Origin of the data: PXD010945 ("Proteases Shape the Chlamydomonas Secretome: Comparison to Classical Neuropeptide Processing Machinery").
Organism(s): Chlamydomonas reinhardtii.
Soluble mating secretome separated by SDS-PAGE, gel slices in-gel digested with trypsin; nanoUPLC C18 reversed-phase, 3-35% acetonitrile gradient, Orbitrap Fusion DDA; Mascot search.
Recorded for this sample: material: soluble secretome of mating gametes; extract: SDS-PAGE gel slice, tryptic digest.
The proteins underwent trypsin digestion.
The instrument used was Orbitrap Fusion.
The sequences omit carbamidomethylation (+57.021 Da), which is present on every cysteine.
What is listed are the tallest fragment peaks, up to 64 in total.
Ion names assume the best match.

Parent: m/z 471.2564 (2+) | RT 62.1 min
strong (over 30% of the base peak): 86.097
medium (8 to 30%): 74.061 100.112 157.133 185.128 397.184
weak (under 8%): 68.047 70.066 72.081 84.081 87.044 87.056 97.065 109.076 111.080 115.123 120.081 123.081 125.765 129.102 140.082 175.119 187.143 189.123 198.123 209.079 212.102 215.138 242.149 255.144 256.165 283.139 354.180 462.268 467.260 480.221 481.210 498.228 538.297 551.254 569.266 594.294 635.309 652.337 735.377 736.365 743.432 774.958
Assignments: 189.123 y2, 185.128 b2, 256.165 b3, 467.260 b5, 538.297 b6, 652.337 b7, 635.309 b7-NH3, 735.377 b8-H2O, 736.365 b8-NH3, 157.133 a2, 187.143 internal-TL-CO, 212.102 internal-PN, 215.138 internal-TL, 283.139 internal-APN, 397.184 internal-PNAN, 498.228 internal-PNANT, 70.066 imm P, 74.061 imm T, 86.097 imm L/I, 87.056 imm N
Leading candidate: LAAPNANTLG (99%)
Modified residues: none | Chemical formula: C40H68N12O14 | Calculated monoisotopic mass: 940.4978 Da | Bond coverage: 6 of 9 | Species: Chlamydomonas reinhardtii | Measured neutral mass: 940.498 Da | Stretches of unproven order: L1-A2, P4-N5, L9-G10